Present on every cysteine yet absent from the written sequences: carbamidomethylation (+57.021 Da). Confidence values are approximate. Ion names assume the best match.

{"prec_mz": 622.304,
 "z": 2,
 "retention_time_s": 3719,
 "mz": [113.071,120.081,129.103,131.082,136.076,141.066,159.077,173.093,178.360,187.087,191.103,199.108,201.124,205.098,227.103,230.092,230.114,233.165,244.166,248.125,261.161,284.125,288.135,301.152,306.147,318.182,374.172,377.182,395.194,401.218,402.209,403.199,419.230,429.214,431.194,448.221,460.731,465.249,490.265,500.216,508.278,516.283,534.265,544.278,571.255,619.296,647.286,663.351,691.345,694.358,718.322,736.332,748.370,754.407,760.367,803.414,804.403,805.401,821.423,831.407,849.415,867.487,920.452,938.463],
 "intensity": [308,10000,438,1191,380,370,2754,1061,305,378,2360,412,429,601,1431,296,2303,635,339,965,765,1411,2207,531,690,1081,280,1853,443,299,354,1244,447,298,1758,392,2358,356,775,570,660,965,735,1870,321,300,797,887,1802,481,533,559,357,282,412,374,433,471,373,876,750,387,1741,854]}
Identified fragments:
| m/z | ion |
|---|---|
| 191.10 | y2 |
| 248.13 | y3 |
| 395.19 | y4 |
| 508.28 | y5 |
| 938.46 | y9 |
| 159.08 | b2 |
| 306.15 | b3 |
| 403.20 | b4 |
| 736.33 | b7 |
| 849.42 | b8 |
| 173.09 | y2-H2O |
| 230.11 | y3-H2O |
| 377.18 | y4-H2O |
| 490.27 | y5-H2O |
| 694.36 | y7-H2O |
| 920.45 | y9-H2O |
| 141.07 | b2-H2O |
| 288.14 | b3-H2O |
| 571.26 | b6-H2O |
| 718.32 | b7-H2O |
| 831.41 | b8-H2O |
| 131.08 | a2 |
| 821.42 | a8 |
| 199.11 | internal-PE-CO |
| 205.10 | internal-GF |
| 227.10 | internal-PE |
| 233.17 | internal-FL-CO |
| 261.16 | internal-FL |
| 284.13 | internal-PEG |
| 318.18 | internal-GFL |
| 374.17 | internal-FPE |
| 419.23 | internal-LFGT |
| 431.19 | internal-FPEG |
| 465.25 | internal-GFLF |
| 544.28 | internal-PEGFL |
| 691.35 | internal-PEGFLF |
| 120.08 | immonium F |
ID: ASFPEGFLFGTA, confident, 99%
PTMs: none
Theoretical neutral mass: 1242.5921 Da
Share of listed intensity explained: 77%
Bond coverage: 7 of 11
Termini: one end was not made by the enzyme
Residues whose order the peaks leave open: A1-S2, E5-F7, T11-A12

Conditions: Sampled organism(s): Arabidopsis thaliana. Sample details: material: whole seedlings; time: 11 days old. The enzyme used for digestion was trypsin. The fragmentation method was HCD, and the measurements were made on Orbitrap Fusion Lumos.